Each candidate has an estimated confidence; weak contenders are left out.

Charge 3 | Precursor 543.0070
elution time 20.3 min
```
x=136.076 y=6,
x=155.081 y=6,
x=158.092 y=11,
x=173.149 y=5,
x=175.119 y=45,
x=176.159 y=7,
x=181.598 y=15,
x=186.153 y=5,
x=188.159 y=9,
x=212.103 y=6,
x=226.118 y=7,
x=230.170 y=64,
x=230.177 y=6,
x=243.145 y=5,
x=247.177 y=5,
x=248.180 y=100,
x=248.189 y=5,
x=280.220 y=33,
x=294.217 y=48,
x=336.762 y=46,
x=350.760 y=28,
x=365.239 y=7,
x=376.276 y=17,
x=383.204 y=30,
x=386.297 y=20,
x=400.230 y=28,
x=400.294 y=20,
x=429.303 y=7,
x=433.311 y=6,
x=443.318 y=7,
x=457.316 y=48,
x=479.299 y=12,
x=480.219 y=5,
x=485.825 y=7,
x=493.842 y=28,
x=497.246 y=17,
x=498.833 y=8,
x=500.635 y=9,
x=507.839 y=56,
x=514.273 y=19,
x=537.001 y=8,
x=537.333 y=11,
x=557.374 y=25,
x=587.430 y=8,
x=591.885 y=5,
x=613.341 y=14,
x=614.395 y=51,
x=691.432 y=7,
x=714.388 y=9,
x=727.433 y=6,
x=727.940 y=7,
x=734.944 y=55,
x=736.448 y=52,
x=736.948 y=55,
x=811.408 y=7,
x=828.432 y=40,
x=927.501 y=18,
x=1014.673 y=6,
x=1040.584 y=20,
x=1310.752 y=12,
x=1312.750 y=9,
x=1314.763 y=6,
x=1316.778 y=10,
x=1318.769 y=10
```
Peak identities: {"int. PG": 155.081, "y1-NH3+": 158.092, "y1+": 175.119, "int. NP": 212.103, "int. PGA": 226.118, "tag ion": 230.170, "b1++": 294.217, "b2++": 350.760, "y4-NH3+": 383.204, "y4+": 400.230, "b3++": 400.294, "b4++": 457.316, "y5-NH3+": 497.246, "b5-H2O++": 498.833, "b5++": 507.839, "y5+": 514.273, "precursor-H2O+++": 537.001, "precursor-NH3+++": 537.333, "b6++": 557.374, "b1+": 587.430, "y6+": 613.341, "b7++": 614.395, "b9++": 691.432, "y7+": 714.388, "y8-NH3+": 811.408, "y8+": 828.432, "y9+": 927.501, "b5+": 1014.673, "y10+": 1040.584}
Proposed peptide: (tmt)-K(tmt)LVNTVNPGAR - secure, 99%
Chemical formula: C66[13C]8H129N19[15N]2O19; Monoisotopic mass: 1625.9983 Da; Error: +0.6 ppm; Matched intensity: 53%; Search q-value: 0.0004; Source protein: Regulator of nonsense transcripts 1 (Upf1, A0A0U1RS25); Residues: 924-934; Taxon: Rattus norvegicus; Observed mass: 1625.999 Da; Residues the ladder does not order: P8-G9

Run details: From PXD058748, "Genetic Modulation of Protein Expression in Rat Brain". The specimen is from Rattus norvegicus. Recorded for this sample: material: whole brain. The protease here was trypsin. Peptides were fragmented with HCD and the spectra were recorded on Orbitrap Fusion.